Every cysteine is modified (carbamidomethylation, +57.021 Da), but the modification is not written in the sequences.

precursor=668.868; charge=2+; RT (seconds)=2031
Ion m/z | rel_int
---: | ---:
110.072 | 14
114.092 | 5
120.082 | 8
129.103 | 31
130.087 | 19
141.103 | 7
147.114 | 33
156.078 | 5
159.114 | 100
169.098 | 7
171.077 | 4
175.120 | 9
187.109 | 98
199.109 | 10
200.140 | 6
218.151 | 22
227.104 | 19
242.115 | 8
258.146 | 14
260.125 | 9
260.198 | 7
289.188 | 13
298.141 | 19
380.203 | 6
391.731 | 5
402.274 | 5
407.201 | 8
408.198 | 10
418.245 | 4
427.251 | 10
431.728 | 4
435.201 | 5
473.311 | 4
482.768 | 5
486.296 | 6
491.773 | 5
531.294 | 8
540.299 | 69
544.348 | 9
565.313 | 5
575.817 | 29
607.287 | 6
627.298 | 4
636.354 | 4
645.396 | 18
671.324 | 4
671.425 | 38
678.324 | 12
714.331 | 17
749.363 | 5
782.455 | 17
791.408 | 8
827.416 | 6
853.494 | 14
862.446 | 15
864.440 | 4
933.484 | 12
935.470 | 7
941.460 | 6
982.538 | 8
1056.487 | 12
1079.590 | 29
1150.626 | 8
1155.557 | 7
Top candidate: SVAPEAHTAALAAK
How sure: 99%
Alternative assignments: none close
Modifications: none
Elemental formula: C58H97N17O19
Calculated monoisotopic mass: 1335.7147 Da
Explained intensity: 73%
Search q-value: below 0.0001
Organism: Candida albicans
Measured neutral mass: 1335.721 Da
Order taken from the database: S1-V2
Explained peaks:
a2 159.114
b2 187.109
y11 2+ 540.299
y1 147.114
y1-H2O 129.103
y12 2+ 575.817
y11 1079.590
y2 218.151
int. PE 227.104
y1-NH3 130.087
int. APE 298.141
y7 645.396
y8 782.455
y9 853.494
Imm-H 110.072
b3 258.146
y3 289.188
int. PE-CO 199.109
y9 2+ 427.251
y6 544.348
y10 982.538
y12 1150.626
y11-H2O 2+ 531.294
b2-H2O 169.098
b10 935.470
int. PEAHTA 607.287
y2-H2O 200.140
y8 2+ 391.731
int. PEAH 435.201
y4 402.274
y10-H2O 2+ 482.768
y10 2+ 491.773
y9-H2O 2+ 418.245
y5 473.311

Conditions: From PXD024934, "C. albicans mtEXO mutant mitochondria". organism=Candida albicans. Proteolysis: trypsin. Acquisition: HCD on LTQ Orbitrap Elite.